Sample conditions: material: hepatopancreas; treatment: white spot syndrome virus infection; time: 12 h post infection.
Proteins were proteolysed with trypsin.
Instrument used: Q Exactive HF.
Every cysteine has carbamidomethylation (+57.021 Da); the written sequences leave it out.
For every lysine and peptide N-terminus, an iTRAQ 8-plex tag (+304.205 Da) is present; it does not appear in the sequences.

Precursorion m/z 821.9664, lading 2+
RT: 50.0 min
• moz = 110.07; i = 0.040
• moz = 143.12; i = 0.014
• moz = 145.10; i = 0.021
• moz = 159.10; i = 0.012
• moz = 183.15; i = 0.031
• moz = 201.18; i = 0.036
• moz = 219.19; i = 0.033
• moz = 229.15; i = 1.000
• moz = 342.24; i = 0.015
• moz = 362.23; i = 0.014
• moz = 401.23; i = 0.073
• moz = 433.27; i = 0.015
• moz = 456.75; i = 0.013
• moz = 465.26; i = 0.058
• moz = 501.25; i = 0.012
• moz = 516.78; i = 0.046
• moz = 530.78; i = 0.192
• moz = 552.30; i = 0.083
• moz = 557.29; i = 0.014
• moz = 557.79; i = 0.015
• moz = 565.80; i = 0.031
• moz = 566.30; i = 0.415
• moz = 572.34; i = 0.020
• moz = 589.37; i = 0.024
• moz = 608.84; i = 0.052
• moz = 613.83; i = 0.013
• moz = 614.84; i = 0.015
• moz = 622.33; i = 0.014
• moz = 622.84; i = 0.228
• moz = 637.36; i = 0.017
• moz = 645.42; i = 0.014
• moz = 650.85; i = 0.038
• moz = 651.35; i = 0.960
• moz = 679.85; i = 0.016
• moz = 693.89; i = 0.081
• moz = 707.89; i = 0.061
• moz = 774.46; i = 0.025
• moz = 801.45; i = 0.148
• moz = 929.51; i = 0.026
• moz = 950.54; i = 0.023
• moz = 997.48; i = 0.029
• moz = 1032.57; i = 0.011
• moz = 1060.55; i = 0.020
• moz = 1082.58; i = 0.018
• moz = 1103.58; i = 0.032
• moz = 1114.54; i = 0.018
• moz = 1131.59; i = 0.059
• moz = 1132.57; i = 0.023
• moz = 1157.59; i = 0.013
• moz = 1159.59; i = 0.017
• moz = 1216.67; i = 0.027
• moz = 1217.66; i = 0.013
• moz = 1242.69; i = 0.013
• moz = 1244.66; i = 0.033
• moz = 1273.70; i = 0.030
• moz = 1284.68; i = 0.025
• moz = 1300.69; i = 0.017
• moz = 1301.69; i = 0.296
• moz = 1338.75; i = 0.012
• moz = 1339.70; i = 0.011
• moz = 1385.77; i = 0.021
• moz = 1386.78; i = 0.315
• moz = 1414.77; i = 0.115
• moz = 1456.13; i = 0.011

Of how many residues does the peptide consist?
Residues: 13.

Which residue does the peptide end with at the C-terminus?
The residue is leucine or isoleucine (L/I).

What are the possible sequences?
GARPDQMALGIPL
Assignment confidence: high
Next best: nothing close

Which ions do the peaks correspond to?
229.15 y2; 342.24 y3; 362.23 b1; 433.27 b2; 456.75 b6-NH3 2+; 465.26 b6 2+; 530.78 b7 2+; 557.29 b8-H2O 2+; 557.79 b8-NH3 2+; 566.30 b8 2+; 572.34 b3-NH3; 589.37 b3; 613.83 b9-H2O 2+; 622.84 b9 2+; 651.35 b10 2+; 707.89 b11 2+; 801.45 b5; 929.51 b6; 1060.55 b7; 1131.59 b8; 1216.67 a9; 1244.66 b9; 1273.70 a10; 1301.69 b10; 1386.78 a11; 1414.77 b11

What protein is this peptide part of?
Chitinase (C7M84_014266, A0A3R7LZP9), residues 227 to 239; it is shared, with other genes numbering 1.

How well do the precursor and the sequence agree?
Compared with the calculated m/z (821.9662), the error amounts to +0.2 ppm.

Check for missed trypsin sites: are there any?
No site was missed.

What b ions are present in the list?
b1, b2, b3, b5, b6, b7, b8, b9, b10 and b11.